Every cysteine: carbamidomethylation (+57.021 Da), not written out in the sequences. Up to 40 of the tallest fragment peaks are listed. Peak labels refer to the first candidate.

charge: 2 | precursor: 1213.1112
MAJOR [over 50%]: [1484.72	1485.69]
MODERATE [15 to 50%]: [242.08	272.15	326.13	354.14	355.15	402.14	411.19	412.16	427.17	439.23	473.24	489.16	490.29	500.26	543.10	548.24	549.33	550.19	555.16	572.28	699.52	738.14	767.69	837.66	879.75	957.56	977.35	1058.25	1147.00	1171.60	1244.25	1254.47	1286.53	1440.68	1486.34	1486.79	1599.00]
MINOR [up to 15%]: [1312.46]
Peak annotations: b2 (242.08) | y2 (272.15) | b3 (402.14) | y4-17 (555.16) | y4 (572.28) | y8 (957.56) | y10 (1171.60) | b11 (1254.47) | y11 (1286.53) | a13 (1440.68) | y13 (1484.72) | y13+i (1485.69)
Candidates:
- IQCTPDLLPTDITGTNIWNPR - highly likely, 90%
PTMs: only the fixed ones; Calculated mass: 2424.2107 Da; Intensity explained: 43%; Backbone bonds with an ion: 8 of 20; Protein's organism: Trichodesmium erythraeum

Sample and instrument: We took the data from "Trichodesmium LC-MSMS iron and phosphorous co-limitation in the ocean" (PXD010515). Source species: Trichodesmium erythraeum IMS101. The sample: strain: IMS101. Digestion: trypsin. Run on Orbitrap Fusion. Fragment tolerance: 0.5 m/z.